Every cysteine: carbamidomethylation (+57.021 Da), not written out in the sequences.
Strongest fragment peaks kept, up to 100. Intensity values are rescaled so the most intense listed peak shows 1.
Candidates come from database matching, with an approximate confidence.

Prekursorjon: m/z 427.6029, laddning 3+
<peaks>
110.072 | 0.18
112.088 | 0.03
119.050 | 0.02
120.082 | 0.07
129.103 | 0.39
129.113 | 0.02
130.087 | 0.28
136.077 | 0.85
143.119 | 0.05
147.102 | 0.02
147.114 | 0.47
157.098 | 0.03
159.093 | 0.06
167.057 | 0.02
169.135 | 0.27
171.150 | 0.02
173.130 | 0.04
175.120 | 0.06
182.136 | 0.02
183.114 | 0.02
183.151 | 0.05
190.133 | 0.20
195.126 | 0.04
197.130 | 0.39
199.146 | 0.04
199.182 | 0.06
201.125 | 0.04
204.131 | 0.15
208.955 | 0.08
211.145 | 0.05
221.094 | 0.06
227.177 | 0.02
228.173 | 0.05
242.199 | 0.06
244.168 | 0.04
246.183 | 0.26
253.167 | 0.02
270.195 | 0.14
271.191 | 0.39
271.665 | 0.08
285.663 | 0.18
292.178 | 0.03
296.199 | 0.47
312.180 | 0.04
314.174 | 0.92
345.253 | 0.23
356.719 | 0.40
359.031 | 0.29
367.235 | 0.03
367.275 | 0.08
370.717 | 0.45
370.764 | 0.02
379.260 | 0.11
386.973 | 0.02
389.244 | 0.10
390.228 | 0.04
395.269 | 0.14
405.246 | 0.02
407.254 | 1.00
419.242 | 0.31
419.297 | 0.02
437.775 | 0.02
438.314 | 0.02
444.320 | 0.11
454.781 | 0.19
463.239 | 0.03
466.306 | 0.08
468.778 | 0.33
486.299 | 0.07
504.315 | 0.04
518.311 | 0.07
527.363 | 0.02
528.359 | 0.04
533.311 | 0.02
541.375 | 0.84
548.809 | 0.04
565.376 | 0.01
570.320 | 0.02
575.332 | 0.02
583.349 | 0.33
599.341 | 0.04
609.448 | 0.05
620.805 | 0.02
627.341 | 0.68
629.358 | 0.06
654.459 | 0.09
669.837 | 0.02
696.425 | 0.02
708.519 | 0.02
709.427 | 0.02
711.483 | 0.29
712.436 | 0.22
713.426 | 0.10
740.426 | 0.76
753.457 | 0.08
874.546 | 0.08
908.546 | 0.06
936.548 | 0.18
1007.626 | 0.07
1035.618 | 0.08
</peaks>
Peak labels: 147.114 is y1+ +K | 246.183 is y2+ +V | 345.253 is y3+ +V | 173.130 is y3++ | 444.320 is y4+ +V | 541.375 is y5+ +P | 271.191 is y5++ | 654.459 is y6+ +L | 711.483 is y7+ +G | 874.546 is y8+ +Y | 437.775 is y8++ | 270.195 is b2+ +RL | 407.254 is b3+ +H | 204.131 is b3++ | 570.320 is b4+ +Y | 285.663 is b4++ | 627.341 is b5+ +G | 314.174 is b5++ | 740.426 is b6+ +L | 370.717 is b6++ | 419.242 is b7++ +P | 936.548 is b8+ +V | 468.778 is b8++ | 1035.618 is b9+ +V | 518.311 is b9++ | 129.103 is y1-H2O+ | 130.087 is y1-NH3+ | 228.173 is y2-H2O+ | 253.167 is b2-NH3+ | 389.244 is b3-H2O+ | 390.228 is b3-NH3+ | 195.126 is b3-H2O++ | 129.113 is a1+ | 242.199 is a2+ | 379.260 is a3+ | 599.341 is a5+ | 712.436 is a6+ | 1007.626 is a9+ | 169.135 is PV-CO internal | 171.150 is VV-CO internal | 183.151 is LP-CO internal | 197.130 is PV internal | 199.146 is VV internal | 211.145 is LP internal | 221.094 is YG internal | 296.199 is PVV internal | 367.235 is GLPV internal | 395.269 is PVVV internal | 110.072 is immonium H | 112.088 is immonium R-NH3 | 136.077 is immonium Y
Shortlist:
1. RLHYGLPVVVK	99%
Modifications: none
Elemental formula: C61H101N17O13
Backbone bonds with an ion: 9 of 10
Protein match: Catenin beta-1 (CTNNB1, P35222)
Position in protein: 486-496
Organism: Homo sapiens
Precursor neutral mass: 1279.787 Da

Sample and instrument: The specimen is from Homo sapiens. Fragmented using HCD.